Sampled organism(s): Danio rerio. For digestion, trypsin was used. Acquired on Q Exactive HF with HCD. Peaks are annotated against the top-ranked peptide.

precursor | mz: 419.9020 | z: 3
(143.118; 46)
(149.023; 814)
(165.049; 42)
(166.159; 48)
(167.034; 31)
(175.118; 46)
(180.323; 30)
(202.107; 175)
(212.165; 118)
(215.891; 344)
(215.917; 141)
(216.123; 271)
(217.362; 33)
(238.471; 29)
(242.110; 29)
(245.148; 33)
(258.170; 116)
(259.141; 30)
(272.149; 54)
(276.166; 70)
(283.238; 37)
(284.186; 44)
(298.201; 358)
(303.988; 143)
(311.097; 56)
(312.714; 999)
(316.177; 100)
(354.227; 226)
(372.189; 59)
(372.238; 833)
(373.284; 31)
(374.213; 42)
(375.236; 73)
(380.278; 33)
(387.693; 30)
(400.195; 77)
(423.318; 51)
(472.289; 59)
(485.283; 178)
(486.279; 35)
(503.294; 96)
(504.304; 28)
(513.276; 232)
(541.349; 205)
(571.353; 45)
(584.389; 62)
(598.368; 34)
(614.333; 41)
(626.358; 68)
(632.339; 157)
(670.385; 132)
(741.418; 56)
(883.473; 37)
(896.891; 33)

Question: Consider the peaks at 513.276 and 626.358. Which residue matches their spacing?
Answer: The two peaks differ by 113.082; this matches leucine or isoleucine (L/I), residue mass 113.084.

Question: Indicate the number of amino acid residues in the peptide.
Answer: Number of residues: 10.

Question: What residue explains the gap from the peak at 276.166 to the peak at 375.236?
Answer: Between the peaks lies a gap of 99.070, matching valine (V), for which the residue mass is 99.068.

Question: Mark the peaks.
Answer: b(4) 513.276 | y(4)-H2O 485.283 | y(5) 632.339 | y(4) 503.294 | b(3) 400.195 | y(3) 375.236 | y(2) 276.166 | b(5) 626.358 | y(1) 175.118 | y(5)-H2O 614.333 | b(7) 883.473 | a(5) 598.368 | y(2)-NH3 259.141

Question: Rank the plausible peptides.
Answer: RENLLEQVTR (high, 99%)